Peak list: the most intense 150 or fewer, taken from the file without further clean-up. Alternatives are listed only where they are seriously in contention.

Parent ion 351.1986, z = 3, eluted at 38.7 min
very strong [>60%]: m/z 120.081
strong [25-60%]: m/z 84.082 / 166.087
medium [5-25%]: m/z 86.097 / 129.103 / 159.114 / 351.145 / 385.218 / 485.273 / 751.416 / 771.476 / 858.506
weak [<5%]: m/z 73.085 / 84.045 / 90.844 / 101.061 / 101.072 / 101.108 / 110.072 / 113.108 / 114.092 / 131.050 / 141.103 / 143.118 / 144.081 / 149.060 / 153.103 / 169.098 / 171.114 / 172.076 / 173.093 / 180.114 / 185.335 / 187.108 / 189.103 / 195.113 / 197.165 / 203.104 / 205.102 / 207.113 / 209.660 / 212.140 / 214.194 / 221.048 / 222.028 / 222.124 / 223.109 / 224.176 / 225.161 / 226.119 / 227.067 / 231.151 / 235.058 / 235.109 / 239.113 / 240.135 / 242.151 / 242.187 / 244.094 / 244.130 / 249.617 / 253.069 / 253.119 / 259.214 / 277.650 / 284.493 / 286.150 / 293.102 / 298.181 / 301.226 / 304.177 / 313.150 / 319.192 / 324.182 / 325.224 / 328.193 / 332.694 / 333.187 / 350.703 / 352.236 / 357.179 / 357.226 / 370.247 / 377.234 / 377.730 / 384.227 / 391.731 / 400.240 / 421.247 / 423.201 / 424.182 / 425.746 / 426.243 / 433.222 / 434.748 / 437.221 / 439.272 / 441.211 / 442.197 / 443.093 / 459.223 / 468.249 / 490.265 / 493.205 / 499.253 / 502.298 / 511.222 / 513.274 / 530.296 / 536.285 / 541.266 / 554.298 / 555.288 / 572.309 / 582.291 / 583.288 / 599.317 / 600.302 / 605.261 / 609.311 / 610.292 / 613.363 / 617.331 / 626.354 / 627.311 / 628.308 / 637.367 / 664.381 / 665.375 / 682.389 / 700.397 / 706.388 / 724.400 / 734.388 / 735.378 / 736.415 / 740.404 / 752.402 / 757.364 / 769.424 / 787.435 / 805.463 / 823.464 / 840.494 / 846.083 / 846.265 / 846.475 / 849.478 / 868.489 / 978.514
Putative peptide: KIQDKSVSF (prob. 0.99)
Molecular formula: C47H78N12O15 | Theoretical neutral mass: 1050.5710 Da | Precursor error: +2.9 ppm | Matched intensity: 56% | From protein: Elongator complex protein 6 (ELP6, Q0PNE2) | Location: 248-256 | Taxon: Homo sapiens | Residues whose order the peaks leave open: K1-I2
Fragment assignments:
  166.087 y1 +F
  253.119 y2 +S
  242.187 b2 +KI
  370.247 b3 +Q
  485.273 b4 +D
  613.363 b5 +K
  700.397 b6 +S
  400.240 b7++ +V
  235.109 y2-H2O
  224.176 b2-H2O
  225.161 b2-NH3
  468.249 b4-NH3
  298.181 b5-H2O++
  682.389 b6-H2O
  868.489 b8-H2O
  434.748 b8-H2O++
  101.108 a1
  214.194 a2
  159.114 int. SV-CO
  169.098 int. SV-H2O
  187.108 int. SV
  242.151 int. IQ
  244.094 int. QD
  244.130 int. DK
  357.179 int. IQD
  459.223 int. QDKS
  84.045 Q-NH3 immonium
  84.082 K-NH3 immonium
  86.097 L/I immonium
  101.072 Q immonium
  120.081 F immonium

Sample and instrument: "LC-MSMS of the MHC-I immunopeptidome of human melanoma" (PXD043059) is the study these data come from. Sample source (organism): Homo sapiens. Recorded for this sample: extract: MHC class I immunoprecipitated peptides. The peptides were not produced by a protease digestion step. The mass spectrometer was orbitrap.